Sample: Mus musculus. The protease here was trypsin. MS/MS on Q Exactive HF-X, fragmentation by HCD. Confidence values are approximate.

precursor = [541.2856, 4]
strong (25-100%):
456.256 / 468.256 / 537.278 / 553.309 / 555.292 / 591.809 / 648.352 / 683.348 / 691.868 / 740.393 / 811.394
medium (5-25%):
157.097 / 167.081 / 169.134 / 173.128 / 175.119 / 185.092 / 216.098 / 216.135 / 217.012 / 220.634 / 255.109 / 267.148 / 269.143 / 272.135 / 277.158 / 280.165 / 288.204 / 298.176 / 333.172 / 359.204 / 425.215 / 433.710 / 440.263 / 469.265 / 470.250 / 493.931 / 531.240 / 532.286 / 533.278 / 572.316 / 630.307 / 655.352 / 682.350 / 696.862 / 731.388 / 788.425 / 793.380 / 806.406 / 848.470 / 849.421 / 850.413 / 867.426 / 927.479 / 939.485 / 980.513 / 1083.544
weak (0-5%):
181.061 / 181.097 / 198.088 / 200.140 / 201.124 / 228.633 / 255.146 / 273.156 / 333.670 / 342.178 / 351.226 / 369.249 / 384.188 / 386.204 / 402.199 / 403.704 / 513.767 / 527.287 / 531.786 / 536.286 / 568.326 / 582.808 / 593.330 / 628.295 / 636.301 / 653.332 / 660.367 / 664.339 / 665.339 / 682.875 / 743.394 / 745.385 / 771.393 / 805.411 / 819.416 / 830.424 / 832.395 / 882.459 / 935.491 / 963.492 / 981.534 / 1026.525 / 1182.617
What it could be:
- DRPVSQPSLVGSKEEPPPSR, 99%
Modified residues: none
Theoretical neutral mass: 2161.1127 Da
Intensity explained: 77%
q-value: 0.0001
Neutral mass: 2161.113 Da
Peak identities: y1 at 175.119, y3 at 359.204, y4 at 456.256, y4 2+ at 228.633, y5 at 553.309, y5 2+ at 277.158, y6 at 682.350, y7 at 811.394, y8 at 939.485, y8 2+ at 470.250, y9 at 1026.525, y9 2+ at 513.767, y10 at 1083.544, y11 at 1182.617, y11 2+ at 591.809, y12 2+ at 648.352, y13 2+ at 691.868, y14 2+ at 740.393, y14 3+ at 493.931, b2 at 272.135, b4 at 468.256, b5 at 555.292, b6 at 683.348, b6 2+ at 342.178, b8 at 867.426, b9 at 980.513, b15 2+ at 805.411, b15 3+ at 537.278, y5-NH3 at 536.286, y6-H2O at 664.339, y7-H2O at 793.380, y11-H2O 2+ at 582.808, y14-H2O 2+ at 731.388, b2-NH3 at 255.109, b5-H2O 2+ at 269.143, b6-H2O at 665.339, b6-H2O 2+ at 333.172, b8-H2O at 849.421, b8-NH3 at 850.413, b8-H2O 2+ at 425.215, b9-NH3 at 963.492, b10-NH3 2+ at 531.786, a4 at 440.263, a6 at 655.352, int(VG) at 157.097, int(PS-H2O) at 167.081, int(SL-CO) at 173.128, int(PS) at 185.092, int(SQ-H2O) at 198.088, int(SL) at 201.124, int(SQ) at 216.098, int(SK) at 216.135, int(GSK-H2O) at 255.146, int(GSK) at 273.156, int(PSL-H2O) at 280.165, int(PSL) at 298.176, int(GSKE) at 402.199, b10-NH3 2+ 13C at 532.286